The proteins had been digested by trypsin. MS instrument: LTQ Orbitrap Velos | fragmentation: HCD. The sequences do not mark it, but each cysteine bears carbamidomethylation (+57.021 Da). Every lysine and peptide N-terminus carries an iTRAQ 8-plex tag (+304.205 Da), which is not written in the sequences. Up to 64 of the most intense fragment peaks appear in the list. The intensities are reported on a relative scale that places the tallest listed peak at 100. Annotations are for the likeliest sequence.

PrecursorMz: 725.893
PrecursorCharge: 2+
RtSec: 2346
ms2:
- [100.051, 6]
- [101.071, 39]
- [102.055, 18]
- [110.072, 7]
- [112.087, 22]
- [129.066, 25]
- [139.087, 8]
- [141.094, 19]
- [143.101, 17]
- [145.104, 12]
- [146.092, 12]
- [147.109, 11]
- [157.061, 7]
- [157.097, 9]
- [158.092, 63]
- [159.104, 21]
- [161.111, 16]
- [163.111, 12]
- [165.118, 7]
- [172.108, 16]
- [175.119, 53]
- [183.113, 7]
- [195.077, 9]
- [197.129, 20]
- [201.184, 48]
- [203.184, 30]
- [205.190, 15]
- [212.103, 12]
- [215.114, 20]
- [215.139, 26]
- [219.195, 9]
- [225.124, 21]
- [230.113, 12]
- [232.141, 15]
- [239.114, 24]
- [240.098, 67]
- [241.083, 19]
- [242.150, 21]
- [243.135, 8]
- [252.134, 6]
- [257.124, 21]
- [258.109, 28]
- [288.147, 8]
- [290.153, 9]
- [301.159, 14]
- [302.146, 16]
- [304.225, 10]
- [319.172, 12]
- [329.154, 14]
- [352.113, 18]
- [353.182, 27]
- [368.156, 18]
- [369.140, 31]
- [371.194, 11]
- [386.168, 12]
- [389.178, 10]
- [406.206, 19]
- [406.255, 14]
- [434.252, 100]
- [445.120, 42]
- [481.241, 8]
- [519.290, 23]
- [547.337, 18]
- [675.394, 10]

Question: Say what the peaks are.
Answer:
ion	m/z
y(1)	175.119
y(2)	232.141
y(3)	319.172
y(4)	406.206
y(5)	519.290
b(1)	434.252
b(2)	547.337
b(3)	675.394
y(1)-17	158.092
y(2)-17	215.114
y(3)-18	301.159
y(3)-17	302.146
y(4)-17	389.178
a(1)	406.255
internal QEL-18	353.182
internal QQE-18	368.156
internal QEL	371.194
internal QQE	386.168
imm. Q	101.071
imm. E	102.055
imm. R-17	112.087

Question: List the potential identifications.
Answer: EIQQELSSGR
Chance of being right: 99%

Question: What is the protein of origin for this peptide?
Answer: Protein SON (Son, F1MAQ7, Rattus norvegicus), residues 19 to 28; it is shared, with other genes numbering 1.

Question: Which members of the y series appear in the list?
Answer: y1, y2, y3, y4 and y5.

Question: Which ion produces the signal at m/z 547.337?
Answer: Ion: b(2). m/z: 547.337. Corresponds to the first 2 residues (EI), charge 1+.

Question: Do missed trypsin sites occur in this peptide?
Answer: Count: 0.